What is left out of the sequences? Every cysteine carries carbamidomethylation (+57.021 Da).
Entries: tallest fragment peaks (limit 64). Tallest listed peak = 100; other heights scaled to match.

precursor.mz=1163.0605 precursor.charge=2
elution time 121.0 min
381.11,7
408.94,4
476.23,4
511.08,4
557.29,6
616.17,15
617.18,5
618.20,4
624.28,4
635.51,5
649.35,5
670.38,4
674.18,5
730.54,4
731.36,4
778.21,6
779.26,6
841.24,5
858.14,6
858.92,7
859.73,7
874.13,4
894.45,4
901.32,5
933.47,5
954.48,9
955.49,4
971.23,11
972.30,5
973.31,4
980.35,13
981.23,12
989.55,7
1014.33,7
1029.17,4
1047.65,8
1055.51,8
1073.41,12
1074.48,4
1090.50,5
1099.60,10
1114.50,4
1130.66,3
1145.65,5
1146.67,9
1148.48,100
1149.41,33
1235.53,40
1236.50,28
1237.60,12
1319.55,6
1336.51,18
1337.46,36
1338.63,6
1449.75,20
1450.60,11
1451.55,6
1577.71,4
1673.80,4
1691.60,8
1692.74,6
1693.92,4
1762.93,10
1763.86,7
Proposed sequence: EGVYNANQLTSPASDEFDLVR (confidence 99%)
Modifications: none | Molecular formula: C100H153N27O37 | Error: +6.2 ppm | Explained intensity: 58% | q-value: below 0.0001 | Source protein: Sulfurtransferase TusD (tusD, P45532) | Order not shown by the fragments: E1-N5, P12-A13, S14-D15, F17-R21
Matched peaks:
m/z 1148.48: y10
m/z 1235.53: y11
m/z 1149.41: y10 iso1
m/z 1236.50: y11 iso1
m/z 1449.75: y13
m/z 1336.51: y12
m/z 616.17: b6-H2O
m/z 980.35: y8
m/z 1073.41: b10-NH3
m/z 971.23: b9-H2O
m/z 1450.60: y13 iso1
m/z 1762.93: y16
m/z 1691.60: y15
m/z 989.55: b9
m/z 1763.86: y16 iso1
m/z 1692.74: y15 iso1
m/z 778.21: y6
m/z 1319.55: y12-NH3
m/z 1090.50: b10
m/z 649.35: y5
m/z 1673.80: y15-H2O
m/z 1074.48: b10-NH3 iso1
m/z 1577.71: y14

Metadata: Sample source (organism): Escherichia coli. Recorded for this sample: material: cells. Cleaved with trypsin. Mass spectrometer LTQ Orbitrap Elite, fragmentation CID. Fragment m/z values are accurate only to about 0.5.